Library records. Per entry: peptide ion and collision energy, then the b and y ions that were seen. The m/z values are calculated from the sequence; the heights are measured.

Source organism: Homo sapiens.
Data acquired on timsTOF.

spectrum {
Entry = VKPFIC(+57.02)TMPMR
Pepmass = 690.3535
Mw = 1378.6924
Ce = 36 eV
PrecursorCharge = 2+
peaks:
228.171, 78.3 (b2)
403.212, 23.9 (y3)
534.253, 46.4 (y4)
585.376, 45.7 (b5)
635.300, 27.5 (y5)
795.331, 77.5 (y6)
908.415, 85.5 (y7)
1055.484, 100.0 (y8)
1152.536, 56.5 (y9)
}

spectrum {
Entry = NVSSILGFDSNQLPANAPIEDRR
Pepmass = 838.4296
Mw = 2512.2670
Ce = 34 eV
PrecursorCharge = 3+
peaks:
569.802, 78.7 (y10(2+))
614.351, 65.6 (b6)
950.469, 100.0 (y17(2+))
1007.011, 57.4 (y18(2+))
1150.585, 61.5 (y21(2+))
}

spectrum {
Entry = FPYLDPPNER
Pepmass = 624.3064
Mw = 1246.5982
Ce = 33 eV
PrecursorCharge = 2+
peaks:
245.128, 44.4 (b2)
408.192, 31.6 (b3)
418.204, 49.6 (y3)
521.276, 54.9 (b4)
612.310, 100.0 (y5)
636.303, 76.7 (b5)
727.337, 20.3 (y6)
830.408, 61.7 (b7)
840.421, 33.8 (y7)
1003.484, 29.3 (y8)
}

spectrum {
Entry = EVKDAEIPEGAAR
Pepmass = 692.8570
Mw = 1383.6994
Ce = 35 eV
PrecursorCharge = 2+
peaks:
472.240, 46.0 (b4)
543.277, 100.0 (b5)
600.310, 54.0 (y6)
672.320, 59.2 (b6)
713.394, 35.5 (y7)
785.404, 86.9 (b7)
842.437, 56.6 (y8)
913.474, 54.0 (y9)
1028.501, 52.6 (y10)
1156.596, 55.3 (y11)
}

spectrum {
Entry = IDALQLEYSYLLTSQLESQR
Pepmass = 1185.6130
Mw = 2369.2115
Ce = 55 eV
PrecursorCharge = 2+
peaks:
413.239, 89.8 (b4)
654.382, 47.7 (b6)
783.425, 65.9 (b7)
847.427, 39.8 (y7)
946.488, 59.1 (b8)
948.474, 46.6 (y8)
1033.520, 100.0 (b9)
1061.559, 69.3 (y9)
}

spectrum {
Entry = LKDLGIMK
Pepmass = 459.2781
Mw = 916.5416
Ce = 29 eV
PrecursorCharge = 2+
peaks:
357.213, 41.1 (b3)
391.237, 40.1 (y3)
448.259, 34.9 (y4)
527.319, 18.8 (b5)
561.343, 39.1 (y5)
640.403, 36.5 (b6)
676.370, 100.0 (y6)
804.465, 64.6 (y7)
}

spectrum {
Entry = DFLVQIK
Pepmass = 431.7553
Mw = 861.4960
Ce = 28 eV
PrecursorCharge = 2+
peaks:
260.197, 46.6 (y2)
388.255, 23.0 (y3)
487.324, 28.4 (y4)
600.408, 100.0 (y5)
716.398, 43.1 (b6)
747.476, 31.4 (y6)
}

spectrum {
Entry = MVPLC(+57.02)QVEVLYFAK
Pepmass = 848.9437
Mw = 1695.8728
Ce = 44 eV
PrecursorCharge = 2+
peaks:
365.218, 32.7 (y3)
528.282, 58.4 (y4)
641.366, 78.2 (y5)
729.342, 38.6 (b6)
740.434, 34.6 (y6)
828.411, 100.0 (b7)
869.477, 79.2 (y7)
968.545, 56.4 (y8)
1096.604, 47.5 (y9)
1256.634, 73.3 (y10)
1369.718, 23.8 (y11)
}

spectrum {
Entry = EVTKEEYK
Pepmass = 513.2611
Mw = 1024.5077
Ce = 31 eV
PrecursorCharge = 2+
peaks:
229.118, 48.1 (b2)
310.176, 50.5 (y2)
330.166, 38.2 (b3)
439.219, 44.3 (y3)
458.261, 31.6 (b4)
568.261, 43.9 (y4)
587.304, 20.8 (b5)
696.356, 27.4 (y5)
716.346, 43.9 (b6)
797.404, 100.0 (y6)
879.409, 17.9 (b7)
}

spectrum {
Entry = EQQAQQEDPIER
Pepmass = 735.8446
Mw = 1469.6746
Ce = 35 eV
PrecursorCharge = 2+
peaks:
258.108, 26.6 (b2)
386.167, 37.5 (b3)
457.204, 38.0 (b4)
514.298, 100.0 (y4)
585.263, 25.8 (b5)
629.325, 62.9 (y5)
713.321, 4.8 (b6)
758.368, 17.5 (y6)
842.364, 23.1 (b7)
886.427, 42.8 (y7)
1014.485, 15.3 (y8)
1085.522, 73.8 (y9)
1213.581, 4.4 (y10)
}

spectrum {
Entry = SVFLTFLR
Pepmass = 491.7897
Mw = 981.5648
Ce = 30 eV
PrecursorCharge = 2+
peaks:
288.203, 36.2 (y2)
334.176, 77.0 (b3)
435.271, 39.5 (y3)
536.319, 100.0 (y4)
548.308, 38.8 (b5)
649.403, 86.9 (y5)
796.472, 29.0 (y6)
}

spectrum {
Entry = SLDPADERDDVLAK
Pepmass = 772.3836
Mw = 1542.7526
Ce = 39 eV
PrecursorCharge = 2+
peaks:
316.150, 100.0 (b3)
430.302, 20.2 (y4)
545.329, 50.6 (y5)
599.267, 85.4 (b6)
816.457, 37.1 (y7)
945.500, 98.9 (y8)
1326.617, 85.4 (b12)
1343.644, 65.2 (y12)
1397.654, 78.7 (b13)
}

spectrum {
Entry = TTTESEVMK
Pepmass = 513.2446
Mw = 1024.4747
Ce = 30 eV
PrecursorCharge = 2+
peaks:
278.153, 70.8 (y2)
377.222, 90.6 (y3)
593.296, 100.0 (y5)
722.339, 52.8 (y6)
748.336, 60.4 (b7)
823.387, 75.5 (y7)
924.434, 53.8 (y8)
}

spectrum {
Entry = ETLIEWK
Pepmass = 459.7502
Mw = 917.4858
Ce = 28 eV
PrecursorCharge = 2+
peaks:
333.192, 57.5 (y2)
344.182, 52.7 (b3)
462.235, 43.3 (y3)
575.319, 100.0 (y4)
688.403, 94.5 (y5)
}